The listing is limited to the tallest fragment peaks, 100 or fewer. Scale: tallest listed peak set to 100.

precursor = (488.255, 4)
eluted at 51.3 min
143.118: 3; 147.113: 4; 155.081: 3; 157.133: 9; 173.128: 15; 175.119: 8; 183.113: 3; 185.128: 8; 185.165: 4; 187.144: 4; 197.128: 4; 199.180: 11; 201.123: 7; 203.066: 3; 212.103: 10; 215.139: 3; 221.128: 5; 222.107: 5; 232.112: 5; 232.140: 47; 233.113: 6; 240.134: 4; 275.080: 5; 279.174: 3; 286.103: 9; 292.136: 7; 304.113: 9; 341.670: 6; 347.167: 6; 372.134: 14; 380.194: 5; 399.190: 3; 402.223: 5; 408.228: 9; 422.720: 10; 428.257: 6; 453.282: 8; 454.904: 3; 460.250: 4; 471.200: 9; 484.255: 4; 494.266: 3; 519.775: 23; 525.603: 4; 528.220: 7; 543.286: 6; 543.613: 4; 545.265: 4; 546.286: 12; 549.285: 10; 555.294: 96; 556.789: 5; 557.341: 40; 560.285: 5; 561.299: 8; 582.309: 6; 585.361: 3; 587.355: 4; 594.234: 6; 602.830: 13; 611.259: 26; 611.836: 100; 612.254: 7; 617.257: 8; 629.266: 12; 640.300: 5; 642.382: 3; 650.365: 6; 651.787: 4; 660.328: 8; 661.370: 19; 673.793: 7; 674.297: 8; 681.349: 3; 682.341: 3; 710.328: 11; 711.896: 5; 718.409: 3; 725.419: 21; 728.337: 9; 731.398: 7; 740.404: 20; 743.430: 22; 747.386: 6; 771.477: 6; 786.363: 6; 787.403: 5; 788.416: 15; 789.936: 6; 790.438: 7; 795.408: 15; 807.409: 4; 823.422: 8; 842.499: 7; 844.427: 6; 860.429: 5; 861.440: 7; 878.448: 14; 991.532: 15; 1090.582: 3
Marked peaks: y1 +R = 175.12; y2 +G = 232.14; y3 +D = 347.17; y4 +L = 460.25; y5 +T = 561.30; y7 +PH = 795.41; y9 2+ +SR = 519.78; y10 2+ +A = 555.29; y11 2+ +L = 611.84; y11 3+ = 408.23; y12 2+ +V = 661.37; y13 2+ +T = 711.90; y14 2+ +G = 740.40; y15 2+ +V = 789.94; b2 +PN = 212.10; b3 +C[Carbamidomethyl] = 372.13; b4 +V = 471.20; b5 +G = 528.22; b6 +T = 629.27; b7 +V = 728.34; y5-H2O = 543.29; y10-H2O 2+ = 546.29; y11-H2O 2+ = 602.83; y14-H2O 2+ = 731.40; y16-NH3 2+ = 861.44; b6-H2O = 611.26; b7-H2O = 710.33; int(LA-CO) = 157.13; int(TV-CO) = 173.13; int(TV-H2O) = 183.11; int(LA) = 185.13; int(TL-CO) = 187.14; int(TL-H2O) = 197.13; int(TV) = 201.12; int(TL) = 215.14; int(NC[Carbamidomethyl]) = 275.08; y15 2+ 13C = 790.44
Sequence: PNC[Carbamidomethyl]VGTVLASRPHTLDGR (confident, 99%)
Calculated mass: 1948.9901 Da | Matched intensity: 57% | Source protein: DAZ-associated protein 1 (DAZAP1, Q96EP5) | Precursor neutral mass: 1948.991 Da

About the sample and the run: Taxon: Homo sapiens. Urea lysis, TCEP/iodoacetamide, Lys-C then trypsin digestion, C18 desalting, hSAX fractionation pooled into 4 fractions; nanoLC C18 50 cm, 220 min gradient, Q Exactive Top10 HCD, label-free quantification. Conditions of this sample: strain: NB4; material: cells; medium: RPMI-1640; method: label-free nanoLC-MS/MS, Q Exactive, Top10 HCD. Ion dissociation was performed by HCD.